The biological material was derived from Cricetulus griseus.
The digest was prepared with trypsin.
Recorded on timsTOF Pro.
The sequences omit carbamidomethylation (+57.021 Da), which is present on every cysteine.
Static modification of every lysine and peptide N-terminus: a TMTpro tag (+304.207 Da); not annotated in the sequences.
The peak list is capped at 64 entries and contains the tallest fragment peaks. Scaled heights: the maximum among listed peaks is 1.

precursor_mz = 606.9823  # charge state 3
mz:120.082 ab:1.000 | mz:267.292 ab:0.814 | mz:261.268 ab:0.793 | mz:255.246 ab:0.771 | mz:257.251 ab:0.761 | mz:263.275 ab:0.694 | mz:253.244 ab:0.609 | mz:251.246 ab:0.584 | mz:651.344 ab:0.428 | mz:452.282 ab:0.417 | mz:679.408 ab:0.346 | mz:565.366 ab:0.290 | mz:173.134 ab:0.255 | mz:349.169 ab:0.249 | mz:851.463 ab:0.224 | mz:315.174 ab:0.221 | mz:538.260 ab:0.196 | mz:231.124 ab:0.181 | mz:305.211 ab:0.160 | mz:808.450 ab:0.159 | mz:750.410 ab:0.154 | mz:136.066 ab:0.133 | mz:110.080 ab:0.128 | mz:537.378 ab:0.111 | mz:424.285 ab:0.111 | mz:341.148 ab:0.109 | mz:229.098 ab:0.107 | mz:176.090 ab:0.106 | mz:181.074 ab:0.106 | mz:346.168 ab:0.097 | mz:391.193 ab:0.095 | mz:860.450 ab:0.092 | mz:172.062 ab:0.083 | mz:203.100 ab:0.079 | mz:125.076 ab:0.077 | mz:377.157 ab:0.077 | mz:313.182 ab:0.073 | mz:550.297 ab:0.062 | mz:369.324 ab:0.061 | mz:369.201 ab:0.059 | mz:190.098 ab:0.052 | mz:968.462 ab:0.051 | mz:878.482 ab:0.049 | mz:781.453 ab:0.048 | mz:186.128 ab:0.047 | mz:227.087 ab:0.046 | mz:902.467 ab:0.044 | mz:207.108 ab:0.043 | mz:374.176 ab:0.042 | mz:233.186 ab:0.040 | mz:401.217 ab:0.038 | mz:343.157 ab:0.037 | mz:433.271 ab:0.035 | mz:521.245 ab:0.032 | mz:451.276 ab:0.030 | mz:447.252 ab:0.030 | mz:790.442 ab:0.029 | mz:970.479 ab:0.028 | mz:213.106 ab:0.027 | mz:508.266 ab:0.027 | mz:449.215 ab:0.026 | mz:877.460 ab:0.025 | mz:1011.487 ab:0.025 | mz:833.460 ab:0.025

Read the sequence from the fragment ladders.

The neutral mass calculated from the precursor m/z 606.9823 and charge 3+ is 1817.925 Da.

In the y series, reading runs from the C-terminus and begins at water plus a proton (19.018):
y ion 391.193: +372.175 = tentatively W + W
y ion 538.260: +147.067 = F
y ion 651.344: +113.084 = L/I
y ion 750.410: +99.066 = V
y ion 851.463: +101.053 = T
y ion 1011.487: +160.024 = C(+57.02)
End of the y ladder to MH+: 807.45 = an unassigned stretch

Stepping through the b ions from the N-terminus, beginning from a proton (1.007):
b1 452.282: +451.275 = F with the terminal +304.21
b2 565.366: +113.084 = L/I
b3 679.408: +114.042 = N
b4 808.450: +129.042 = E

Sequence with mass gaps: FLNECTVLF{372.175}. Any L could be I.

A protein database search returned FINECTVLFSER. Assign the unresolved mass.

372.175 = SER (calculated 372.176)
Calculated mass 1817.931 Da; observed 1817.925 Da.

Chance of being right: 0.99
Annotated peaks: 120.082 -> F immonium, 305.211 -> whole tag, 391.193 -> y3, 424.285 -> a1, 452.282 -> b1, 538.260 -> y4, 565.366 -> b2, 651.344 -> y5, 679.408 -> b3, 750.410 -> y6, 790.442 -> b4-H2O, 808.450 -> b4, 851.463 -> y7, 1011.487 -> y8